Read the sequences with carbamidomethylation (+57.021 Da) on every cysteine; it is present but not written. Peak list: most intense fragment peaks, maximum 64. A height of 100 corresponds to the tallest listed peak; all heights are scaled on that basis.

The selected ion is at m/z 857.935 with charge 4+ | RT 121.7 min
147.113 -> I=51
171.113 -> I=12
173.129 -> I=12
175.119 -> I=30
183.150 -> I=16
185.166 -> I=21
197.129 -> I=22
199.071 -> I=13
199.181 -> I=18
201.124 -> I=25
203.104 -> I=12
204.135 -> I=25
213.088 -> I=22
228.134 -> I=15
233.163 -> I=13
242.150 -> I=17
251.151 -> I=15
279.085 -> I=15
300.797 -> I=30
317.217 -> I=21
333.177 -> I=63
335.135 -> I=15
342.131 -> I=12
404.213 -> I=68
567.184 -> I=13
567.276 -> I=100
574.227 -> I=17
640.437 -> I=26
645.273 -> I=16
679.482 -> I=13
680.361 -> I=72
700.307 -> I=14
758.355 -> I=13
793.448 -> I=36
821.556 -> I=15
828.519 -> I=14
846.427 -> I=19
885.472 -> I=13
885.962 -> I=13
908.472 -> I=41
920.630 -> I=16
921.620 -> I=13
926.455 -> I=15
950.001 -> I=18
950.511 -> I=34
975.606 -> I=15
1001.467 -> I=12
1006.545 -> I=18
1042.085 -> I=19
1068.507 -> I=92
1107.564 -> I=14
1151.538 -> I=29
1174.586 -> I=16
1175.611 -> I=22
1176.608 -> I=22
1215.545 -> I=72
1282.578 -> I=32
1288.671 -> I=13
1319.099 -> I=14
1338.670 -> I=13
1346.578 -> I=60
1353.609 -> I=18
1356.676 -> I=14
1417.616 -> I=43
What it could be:
- IKKPVIAAVNGYALGGGCELAMM[Oxidation]CDIIYAGEK - 0.90
Modified residues: oxidation on M23; Formula: C150H246N38O45S4; Cleavages seen: 15 of 31; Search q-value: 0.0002; Taxon: Rattus norvegicus; Neutral mass: 3427.711 Da
Peak annotations: y1 at 147.113, int. AV at 171.113, int. PV at 197.129, int. LGG at 228.134, int. AAV at 242.150, int. MM[Oxidation] at 279.085, y3 at 333.177, int. NGY at 335.135, y4 at 404.213, y5 at 567.276, b6 at 679.482, y6 at 680.361, y12-H2O^2 at 700.307, y7 at 793.448, b8 at 821.556, y8 at 908.472, b9 at 920.630, b19^2 at 950.001, b20^2 at 1006.545, b21^2 at 1042.085, y9 at 1068.507, y10-CH4SO at 1151.538, y10 at 1215.545, y11-CH4SO at 1282.578, y11 at 1346.578, y12-CH4SO at 1353.609, y12 at 1417.616

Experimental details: The sample is from Rattus norvegicus. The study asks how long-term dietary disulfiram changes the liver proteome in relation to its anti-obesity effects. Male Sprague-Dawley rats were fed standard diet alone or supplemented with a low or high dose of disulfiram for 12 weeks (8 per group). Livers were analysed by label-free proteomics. Experimental condition: strain: Sprague-Dawley; material: liver; treatment: none (standard diet alone); dose: 0 mg/kg body weight; medium: standard diet; time: 12 weeks. Proteins were subjected to digestion with trypsin. Measured on Q Exactive (HCD).